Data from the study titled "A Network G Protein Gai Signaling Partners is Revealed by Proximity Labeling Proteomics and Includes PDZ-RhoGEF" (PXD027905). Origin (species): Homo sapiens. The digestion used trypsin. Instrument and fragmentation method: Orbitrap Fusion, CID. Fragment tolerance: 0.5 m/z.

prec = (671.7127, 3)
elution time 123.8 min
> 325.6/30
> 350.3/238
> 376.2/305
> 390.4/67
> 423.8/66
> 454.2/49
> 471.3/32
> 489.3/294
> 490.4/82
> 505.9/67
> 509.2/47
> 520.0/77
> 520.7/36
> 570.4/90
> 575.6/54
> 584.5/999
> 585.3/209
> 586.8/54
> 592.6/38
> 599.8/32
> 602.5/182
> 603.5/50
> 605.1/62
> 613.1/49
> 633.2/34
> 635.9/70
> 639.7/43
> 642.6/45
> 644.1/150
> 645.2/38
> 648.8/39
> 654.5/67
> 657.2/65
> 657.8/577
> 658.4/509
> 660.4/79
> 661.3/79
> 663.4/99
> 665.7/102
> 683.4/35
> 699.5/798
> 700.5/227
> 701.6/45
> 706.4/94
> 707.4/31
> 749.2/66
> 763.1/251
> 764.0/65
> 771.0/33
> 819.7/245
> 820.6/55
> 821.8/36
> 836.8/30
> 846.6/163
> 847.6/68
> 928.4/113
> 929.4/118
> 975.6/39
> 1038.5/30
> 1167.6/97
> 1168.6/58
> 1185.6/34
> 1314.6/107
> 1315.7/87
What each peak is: [(376.2, "y1 +K[TMT6plex]"), (489.3, "y2 +L"), (602.5, "y3 +L"), (699.5, "y4 +P"), (350.3, "y4^2"), (846.6, "y5 +F"), (423.8, "y5^2"), (975.6, "y6 +E"), (454.2, "b5^2"), (1038.5, "b6 +M"), (520.0, "b6^2"), (1167.6, "b7 +E"), (1314.6, "b8 +F"), (657.8, "b8^2"), (706.4, "b9^2 +P"), (763.1, "b10^2 +L"), (819.7, "b11^2 +L"), (471.3, "y2-H2O"), (584.5, "b7^2 or y3-H2O"), (665.7, "precursor-H2O^3"), (490.4, "y2 isotope"), (603.5, "y3 isotope"), (700.5, "y4 isotope"), (847.6, "y5 isotope"), (1168.6, "b7 isotope"), (1315.7, "b8 isotope")]
Candidate peptides:
  [TMT6plex]-RTYEQMEFPLLK[TMT6plex]	very strong
Modified residues: a TMT 6/10/11-plex tag on the N-terminus and a TMT 6/10/11-plex tag on K12; Molecular formula: C87[13C]8H151N19[15N]2O24S; Error: -0.4 ppm; Source protein: Activity-dependent neuroprotector homeobox protein (ADNP, Q9H2P0); Residues: 717-728; Organism: Homo sapiens; Residues the ladder does not order: R1-Q5